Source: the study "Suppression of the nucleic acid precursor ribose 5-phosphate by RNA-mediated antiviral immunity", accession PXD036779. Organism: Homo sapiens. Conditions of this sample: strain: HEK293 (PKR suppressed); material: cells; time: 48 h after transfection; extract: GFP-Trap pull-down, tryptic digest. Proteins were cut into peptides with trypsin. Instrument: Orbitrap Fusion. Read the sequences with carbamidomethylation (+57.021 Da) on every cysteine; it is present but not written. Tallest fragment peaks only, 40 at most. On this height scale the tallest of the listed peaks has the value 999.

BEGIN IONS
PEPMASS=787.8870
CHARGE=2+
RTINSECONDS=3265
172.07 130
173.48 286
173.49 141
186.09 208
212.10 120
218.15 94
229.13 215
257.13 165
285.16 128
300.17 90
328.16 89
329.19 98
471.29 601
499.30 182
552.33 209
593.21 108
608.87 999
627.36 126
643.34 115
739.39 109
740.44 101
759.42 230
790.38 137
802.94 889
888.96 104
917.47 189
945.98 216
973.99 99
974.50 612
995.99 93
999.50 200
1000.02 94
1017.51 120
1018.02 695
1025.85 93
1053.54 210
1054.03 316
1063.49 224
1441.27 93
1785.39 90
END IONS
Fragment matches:
y2	218.15
y5	471.29
y7	643.34
y8	790.38
y10	1063.49
b2	172.07
b3	285.16
Best match: GNINICLM(+15.99)GDPGVAK
Posterior probability: 99%
Elemental formula: C65H111N19O22S2
Calculated monoisotopic mass: 1573.7592 Da
Precursor mass error: +0.1 ppm
Matched intensity: 16%
Cleavages seen: 7 of 14
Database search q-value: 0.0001
Measured neutral mass: 1573.759 Da